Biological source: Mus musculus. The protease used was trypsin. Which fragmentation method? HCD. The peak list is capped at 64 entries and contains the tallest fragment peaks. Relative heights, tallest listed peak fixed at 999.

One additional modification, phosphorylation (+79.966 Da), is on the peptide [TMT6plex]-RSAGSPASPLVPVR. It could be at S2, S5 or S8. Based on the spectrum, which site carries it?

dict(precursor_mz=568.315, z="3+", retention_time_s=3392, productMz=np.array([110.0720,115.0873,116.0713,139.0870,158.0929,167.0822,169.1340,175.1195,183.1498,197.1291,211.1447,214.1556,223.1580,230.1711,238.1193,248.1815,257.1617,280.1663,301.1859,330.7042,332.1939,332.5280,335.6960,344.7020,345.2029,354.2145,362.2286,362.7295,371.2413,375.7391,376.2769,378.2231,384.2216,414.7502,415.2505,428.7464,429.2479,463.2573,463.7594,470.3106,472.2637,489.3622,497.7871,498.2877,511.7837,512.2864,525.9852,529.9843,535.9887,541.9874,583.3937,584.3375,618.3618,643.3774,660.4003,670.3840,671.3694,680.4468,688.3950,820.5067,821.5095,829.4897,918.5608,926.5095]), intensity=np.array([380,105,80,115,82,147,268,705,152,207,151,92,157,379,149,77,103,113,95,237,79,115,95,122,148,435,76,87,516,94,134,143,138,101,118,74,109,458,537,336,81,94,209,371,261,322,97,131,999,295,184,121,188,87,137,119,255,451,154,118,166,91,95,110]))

The modified site is S8, giving [TMT6plex]-RSAGSPAS[Phospho]PLVPVR. Ion(s) b5++ at 344.7020, b7++ at 428.7464 and b5 at 688.3950: match for S8, no match for S5. Checked against b4++ at 301.1859, b5++ at 344.7020 and b5 at 688.3950: S8 fits, no fit for S2.

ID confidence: almost certain
Peak annotations:
* 158.0929 = y1-NH3
* 175.1195 = y1
* 230.1711 = intact tag
* 257.1617 = y2-NH3
* 301.1859 = b4++
* 335.6960 = b5-H2O++
* 344.7020 = b5++
* 354.2145 = y3-NH3
* 371.2413 = y3
* 384.2216 = b6-H2O++
* 428.7464 = b7++
* 463.2573 = b8-H3PO4++
* 463.7594 = b8-H3PO4++ M+1
* 470.3106 = y4
* 511.7837 = b9-H3PO4++
* 512.2864 = b9-H3PO4++ M+1
* 583.3937 = y5
* 584.3375 = b4-NH3
* 660.4003 = a5
* 670.3840 = b5-H2O
* 671.3694 = b5-NH3
* 680.4468 = y6
* 688.3950 = b5
* 820.5067 = y8-H3PO4